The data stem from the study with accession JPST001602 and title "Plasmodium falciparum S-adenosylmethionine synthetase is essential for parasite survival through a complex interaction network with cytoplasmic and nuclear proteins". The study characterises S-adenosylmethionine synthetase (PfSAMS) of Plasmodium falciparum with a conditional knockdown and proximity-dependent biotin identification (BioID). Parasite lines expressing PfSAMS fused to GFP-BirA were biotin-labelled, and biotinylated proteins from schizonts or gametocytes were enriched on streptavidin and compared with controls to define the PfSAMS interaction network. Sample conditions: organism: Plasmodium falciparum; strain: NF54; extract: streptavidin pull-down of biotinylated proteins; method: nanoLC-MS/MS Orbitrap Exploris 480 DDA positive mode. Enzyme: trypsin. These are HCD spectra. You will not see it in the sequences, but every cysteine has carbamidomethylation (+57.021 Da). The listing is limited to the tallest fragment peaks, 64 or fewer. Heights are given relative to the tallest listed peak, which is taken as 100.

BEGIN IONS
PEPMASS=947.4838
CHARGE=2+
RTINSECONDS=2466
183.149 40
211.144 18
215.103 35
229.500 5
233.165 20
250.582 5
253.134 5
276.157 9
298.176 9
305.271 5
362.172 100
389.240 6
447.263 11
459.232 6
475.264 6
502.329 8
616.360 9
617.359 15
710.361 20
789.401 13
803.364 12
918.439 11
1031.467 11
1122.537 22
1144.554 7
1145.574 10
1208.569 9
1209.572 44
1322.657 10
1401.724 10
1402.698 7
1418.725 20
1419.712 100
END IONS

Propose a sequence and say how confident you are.
VDFIPISGFEGDN[+0.9840]LIEK (confident)

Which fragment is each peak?
276.157 -> y(2), 389.240 -> y(3), 502.329 -> y(4), 617.359 -> y(5), 789.401 -> y(7), 918.439 -> y(8), 1122.537 -> y(10), 1209.572 -> y(11), 1322.657 -> y(12), 1419.712 -> y(13), 710.361 -> y(13)^2+, 215.103 -> b(2), 362.172 -> b(3), 475.264 -> b(4), 1401.724 -> y(13)-18, 1402.698 -> y(13)-17, 1144.554 -> b(11)-18, 447.263 -> a(4), 183.149 -> int(IP-28), 211.144 -> int(IP), 298.176 -> int(PIS)